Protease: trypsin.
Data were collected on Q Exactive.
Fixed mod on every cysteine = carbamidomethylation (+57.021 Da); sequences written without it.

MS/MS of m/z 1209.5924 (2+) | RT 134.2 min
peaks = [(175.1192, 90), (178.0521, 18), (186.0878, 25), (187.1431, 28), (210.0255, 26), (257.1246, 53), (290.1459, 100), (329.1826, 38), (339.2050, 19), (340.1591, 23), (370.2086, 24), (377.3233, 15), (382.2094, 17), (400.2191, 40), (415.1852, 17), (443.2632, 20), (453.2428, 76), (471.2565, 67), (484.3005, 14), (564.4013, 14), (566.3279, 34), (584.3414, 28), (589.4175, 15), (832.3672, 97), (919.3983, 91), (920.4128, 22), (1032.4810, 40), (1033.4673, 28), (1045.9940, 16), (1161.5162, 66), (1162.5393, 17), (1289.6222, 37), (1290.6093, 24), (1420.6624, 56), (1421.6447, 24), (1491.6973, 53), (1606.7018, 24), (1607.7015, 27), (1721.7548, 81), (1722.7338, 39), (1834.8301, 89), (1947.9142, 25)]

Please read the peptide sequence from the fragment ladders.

For the precursor at m/z 1209.5924 in charge state 2+, the neutral mass is 2417.170 Da.

y series, reading in from the C-terminus, initial value water plus a proton (19.018):
y1 175.1192: +156.1014 = R
y2 290.1459: +115.0267 = D
y? 832.3672: +542.2213 = a stretch of undetermined residues
y? 919.3983: +87.0311 = S
y? 1032.4810: +113.0827 = L/I
y? 1161.5162: +129.0352 = E
y? 1289.6222: +128.1060 = K
y? 1420.6624: +131.0402 = M
y? 1491.6973: +71.0349 = A
y? 1721.7548: +230.0575 = maybe D + D
y? 1834.8301: +113.0753 = L/I
y? 1947.9142: +113.0841 = L/I
Difference between MH+ and the last y ion: 470.26 = a stretch of undetermined residues

b series read N-terminus first; origin at a proton (1.007):
b? 329.1826: +328.1753 = a stretch of undetermined residues
b? 400.2191: +71.0365 = A
b? 471.2565: +71.0374 = A
b? 584.3414: +113.0849 = L/I

Sequence with mass gaps: {328.1753}AALL{230.0575}AMKELS{542.2213}DR. L is written for L/I.

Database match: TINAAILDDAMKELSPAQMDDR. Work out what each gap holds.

328.1753 Da is TIN, whose residues add up to 328.175.
230.0575 Da is DD, whose residues add up to 230.054.
542.2213 Da is PAQMD, whose residues add up to 542.216.
Peptide mass: 2417.157 Da (calculated).

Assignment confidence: 0.90
Fragment assignments: y1 (175.12), int. NA (186.09), a2 (187.14), int. NAA (257.12), y2 (290.15), b3 (329.18), int. INAA (370.21), b4-H2O (382.21), b4 (400.22), int. LDDA (415.19), a5 (443.26), b5-H2O (453.24), b5 (471.26), b6-H2O (566.33), b6 (584.34), y7 (832.37), y8 (919.40), y9 (1032.48), y10 (1161.52), y11 (1289.62), y12 (1420.66), y13 (1491.70), y14 (1606.70), y14 isotope (1607.70), y15 (1721.75), y16 (1834.83), y17 (1947.91)